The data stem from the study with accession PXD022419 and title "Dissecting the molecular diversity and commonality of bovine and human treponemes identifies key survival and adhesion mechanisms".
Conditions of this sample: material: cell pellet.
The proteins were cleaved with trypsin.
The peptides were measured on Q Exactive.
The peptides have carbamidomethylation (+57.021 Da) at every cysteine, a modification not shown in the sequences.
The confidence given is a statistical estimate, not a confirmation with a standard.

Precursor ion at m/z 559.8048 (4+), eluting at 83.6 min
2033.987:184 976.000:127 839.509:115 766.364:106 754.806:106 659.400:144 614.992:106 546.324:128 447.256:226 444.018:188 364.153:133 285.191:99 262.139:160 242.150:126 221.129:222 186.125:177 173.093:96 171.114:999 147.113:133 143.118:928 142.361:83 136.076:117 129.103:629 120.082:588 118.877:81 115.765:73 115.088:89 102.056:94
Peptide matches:
- VAVAATFDAMKELTEIVGKDK | fairly high
Chemical formula: C99H166N24O32S; Theoretical neutral mass: 2235.1821 Da; Mass error: +3.6 ppm; Protein match: ABC transporter substrate-binding protein (HMPREF9195_00398, A0AA87TH68); Residues: 35-55; Neutral mass: 2235.190 Da; Order not fixed by the main ion series: V1-A2, V3-E15, G18-K19
Ions assigned:
ion	m/z
E immonium	102.06
F immonium	120.08
y1-H2O	129.10
a2	143.12
y1	147.11
b2	171.11
internal AT	173.09
internal GK	186.13
internal AVA	242.15
y2	262.14
internal VGK	285.19
internal TFD	364.15
y4	447.26
y5	546.32
y6	659.40